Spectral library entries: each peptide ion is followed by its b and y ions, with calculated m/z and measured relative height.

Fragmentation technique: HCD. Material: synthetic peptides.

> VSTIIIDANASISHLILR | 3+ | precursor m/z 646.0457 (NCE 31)
175.119|27 "y1"
187.108|16 "b2"
288.155|16 "b3"
288.203|18 "y2"
401.239|16 "b4"
401.287|15 "y3"
426.277|7 "y7^2+"
505.311|10 "y9^2+"
514.371|9 "y4"
562.333|18 "y10^2+"
597.851|56 "y11^2+"
651.430|18 "y5"
655.365|83 "y12^2+"
711.907|100 "y13^2+"
738.462|100 "y6"
768.449|83 "y14^2+"
824.991|11 "y15^2+"
851.546|38 "y7"
938.578|65 "y8"
1009.615|36 "y9"
1123.658|32 "y10"
1194.695|11 "y11"
1309.722|44 "y12"
1422.806|13 "y13"

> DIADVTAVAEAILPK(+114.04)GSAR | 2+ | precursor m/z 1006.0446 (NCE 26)
175.119|3 "y1"
229.118|4 "b2"
300.155|3 "b3"
390.210|3 "y4"
415.182|13 "b4"
514.251|13 "b5"
615.298|10 "b6"
632.347|3 "y5"
686.336|23 "b7"
729.400|100 "y6"
749.423|5 "y14^2+"
785.404|30 "b8"
842.484|52 "y7"
856.441|20 "b9"
891.989|3 "y17^2+"
955.568|28 "y8"
985.484|12 "b10"
1026.605|30 "y9"
1056.521|26 "b11"
1155.648|33 "y10"
1169.605|21 "b12"
1226.685|71 "y11"
1282.689|8 "b13"
1325.754|31 "y12"
1396.791|14 "y13"
1497.838|20 "y14"
1711.934|3 "y16"

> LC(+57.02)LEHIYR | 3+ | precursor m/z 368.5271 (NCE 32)
175.119|49 "y1"
274.122|34 "b2"
294.666|83 "y4^2+"
338.182|79 "y2"
359.188|11 "y5^2+"
387.206|2 "b3"
415.730|14 "y6^2+"
451.266|89 "y3"
495.745|20 "y7^2+"
588.325|100 "y4"
653.308|3 "b5"
717.368|98 "y5"
830.452|15 "y6"

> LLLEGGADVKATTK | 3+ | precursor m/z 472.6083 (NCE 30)
147.113|17 "y1"
227.175|75 "b2"
248.160|9 "y2"
324.208|13 "y6^2+"
340.259|4 "b3"
349.208|6 "y3"
381.721|5 "y7^2+"
417.240|7 "y8^2+"
420.245|17 "y4"
445.751|14 "y9^2+"
474.261|90 "y10^2+"
538.783|73 "y11^2+"
548.340|23 "y5"
595.325|100 "y12^2+"
647.409|21 "y6"
651.867|17 "y13^2+"
762.436|17 "y7"
833.473|8 "y8"
890.494|11 "y9"
947.516|80 "y10"
1076.558|22 "y11"

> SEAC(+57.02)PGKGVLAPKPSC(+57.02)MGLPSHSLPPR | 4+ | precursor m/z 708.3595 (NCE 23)
445.746|40 "y8^2+"
709.013|100 "b21^3+"
768.377|40 "y14^2+"
795.096|60 "y23^3+"
890.484|20 "y8"

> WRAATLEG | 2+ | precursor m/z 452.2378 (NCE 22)
205.082|18 "y2"
243.135|8 "b4^2+"
293.658|2 "b5^2+"
318.166|4 "y3"
343.188|4 "b2"
350.200|15 "b6^2+"
414.722|34 "b7^2+"
419.214|1 "y4"
485.262|9 "b4"
586.310|30 "b5"
699.394|100 "b6"
828.436|4 "b7"

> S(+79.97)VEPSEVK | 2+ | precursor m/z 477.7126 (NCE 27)
147.113|8 "y1"
246.181|11 "y2"
267.074|4 "b2"
280.158|4 "y5^2+"
344.679|2 "y6^2+"
375.224|2 "y3"
396.117|3 "b3"
462.256|4 "y4"
559.309|100 "y5"
688.351|39 "y6"
787.420|4 "y7"

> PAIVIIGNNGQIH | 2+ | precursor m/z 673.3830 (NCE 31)
156.077|94 "y1"
169.097|93 "b2"
269.161|14 "y2"
282.181|100 "b3"
381.250|94 "b4"
397.219|4 "y3"
454.241|9 "y4"
494.334|42 "b5"
568.284|8 "y5"
607.418|8 "b6"
682.327|10 "y6"
739.348|70 "y7"
852.432|66 "y8"
965.516|49 "y9"
1064.585|30 "y10"
1077.605|4 "b11"
1177.669|7 "y11"
1248.706|3 "y12"

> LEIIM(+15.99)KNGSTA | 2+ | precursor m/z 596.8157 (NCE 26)
191.103|22 "y2"
243.134|100 "b2"
356.218|46 "b3"
419.210|10 "y8^2+"
458.252|6 "b8^2+"
469.302|11 "b4"
475.752|39 "y9^2+"
577.294|21 "y6"
616.337|8 "b5"
724.329|67 "y7"
837.413|71 "y8"
950.498|59 "y9"
1002.529|9 "b9"
1079.540|7 "y10"

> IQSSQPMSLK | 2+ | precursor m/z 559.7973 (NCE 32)
147.113|16 "y1"
242.150|100 "b2"
260.197|5 "y2"
329.182|3 "b3"
347.229|6 "y3"
478.269|2 "y4"
503.255|6 "y9^2+"
544.273|1 "b5"
575.322|36 "y5"
703.381|2 "y6"
790.413|9 "y7"
877.445|61 "y8"
1005.503|5 "y9"

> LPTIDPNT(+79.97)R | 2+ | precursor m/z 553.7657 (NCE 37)
175.119|39 "y1"
211.144|100 "b2"
312.192|20 "b3"
497.224|15 "y8^2+"
567.229|60 "y4"
682.256|14 "y5"
795.340|10 "y6"
896.387|20 "y7"

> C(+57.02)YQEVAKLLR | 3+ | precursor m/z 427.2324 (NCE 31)
175.119|35 "y1"
201.147|3 "y3^2+"
265.195|14 "y4^2+"
288.203|32 "y2"
300.713|25 "y5^2+"
324.101|14 "b2"
350.247|18 "y6^2+"
401.287|100 "y3"
414.769|21 "y7^2+"
452.160|15 "b3"
478.798|26 "y8^2+"
529.382|67 "y4"
560.330|32 "y9^2+"
581.202|15 "b4"
600.419|97 "y5"
699.488|47 "y6"
828.530|47 "y7"
956.589|3 "y8"